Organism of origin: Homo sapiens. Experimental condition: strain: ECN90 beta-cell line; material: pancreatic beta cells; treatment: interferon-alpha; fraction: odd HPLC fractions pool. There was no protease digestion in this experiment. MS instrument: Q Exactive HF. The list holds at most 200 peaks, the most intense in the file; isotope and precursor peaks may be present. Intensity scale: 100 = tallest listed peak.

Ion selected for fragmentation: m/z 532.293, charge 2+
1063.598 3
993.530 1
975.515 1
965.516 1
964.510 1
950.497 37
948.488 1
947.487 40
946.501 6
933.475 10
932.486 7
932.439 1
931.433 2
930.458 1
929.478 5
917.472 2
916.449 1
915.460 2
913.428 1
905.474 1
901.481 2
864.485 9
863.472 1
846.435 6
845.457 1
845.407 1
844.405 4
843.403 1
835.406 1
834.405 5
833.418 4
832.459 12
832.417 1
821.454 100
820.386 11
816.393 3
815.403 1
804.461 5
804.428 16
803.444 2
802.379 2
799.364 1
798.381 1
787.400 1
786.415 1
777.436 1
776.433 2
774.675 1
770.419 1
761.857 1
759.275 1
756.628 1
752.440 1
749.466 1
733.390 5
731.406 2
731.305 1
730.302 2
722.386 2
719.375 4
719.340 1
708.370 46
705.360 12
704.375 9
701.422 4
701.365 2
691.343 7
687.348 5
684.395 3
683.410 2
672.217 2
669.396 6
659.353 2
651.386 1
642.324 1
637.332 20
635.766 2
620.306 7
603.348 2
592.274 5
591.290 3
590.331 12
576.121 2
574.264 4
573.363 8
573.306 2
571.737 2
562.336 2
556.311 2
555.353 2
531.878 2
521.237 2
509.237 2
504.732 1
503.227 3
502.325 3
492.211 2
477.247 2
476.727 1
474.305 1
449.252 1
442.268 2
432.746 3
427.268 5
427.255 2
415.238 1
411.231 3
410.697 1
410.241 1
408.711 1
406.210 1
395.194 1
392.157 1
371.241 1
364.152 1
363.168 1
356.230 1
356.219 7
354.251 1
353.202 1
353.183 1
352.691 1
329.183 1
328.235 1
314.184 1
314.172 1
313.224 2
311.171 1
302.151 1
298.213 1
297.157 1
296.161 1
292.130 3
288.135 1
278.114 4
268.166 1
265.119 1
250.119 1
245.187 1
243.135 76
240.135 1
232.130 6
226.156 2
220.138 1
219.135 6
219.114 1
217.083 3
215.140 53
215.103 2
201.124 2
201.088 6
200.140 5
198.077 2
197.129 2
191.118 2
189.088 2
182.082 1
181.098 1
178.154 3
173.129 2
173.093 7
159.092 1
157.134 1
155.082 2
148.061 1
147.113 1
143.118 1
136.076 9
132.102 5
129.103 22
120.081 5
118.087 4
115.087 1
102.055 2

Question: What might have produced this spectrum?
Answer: IEIAKNYNV - almost certain

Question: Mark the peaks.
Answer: 102.055 is Imm-E, 118.087 is y1, 136.076 is Imm-Y, 200.140 is int AK, 215.103 is y2-NH3, 215.140 is a2, 232.130 is y2, 243.135 is b2, 250.119 is int NY-CO, 278.114 is int NY, 296.161 is int EIA-H2O, 313.224 is int IAK, 314.172 is int EIA, 314.184 is int AKN, 356.219 is b3, 392.157 is int NYN, 395.194 is y3, 406.210 is int KNY, 411.231 is y7²⁺, 427.255 is b4, 427.268 is int IAKN, 442.268 is int EIAK, 477.247 is int AKNY, 492.211 is y4-NH3, 509.237 is y4, 555.353 is b5, 620.306 is y5-NH3, 637.332 is y5, 651.386 is b6-H2O, 669.396 is b6, 691.343 is y6-NH3, 708.370 is y6, 804.428 is y7-NH3, 804.461 is a7, 821.454 is y7, 832.459 is b7, 929.478 is b8-NH3, 932.486 is y8-H2O, 933.475 is y8-NH3, 946.501 is b8, 950.497 is y8
Further peaks fit a co-eluting peptide: FADQEVRSL [z=2] - 132.102 is y1, 219.114 is b2, 219.135 is y2, 474.305 is y4, 603.348 is y5, 731.406 is y6, 846.435 is y7, 917.472 is y8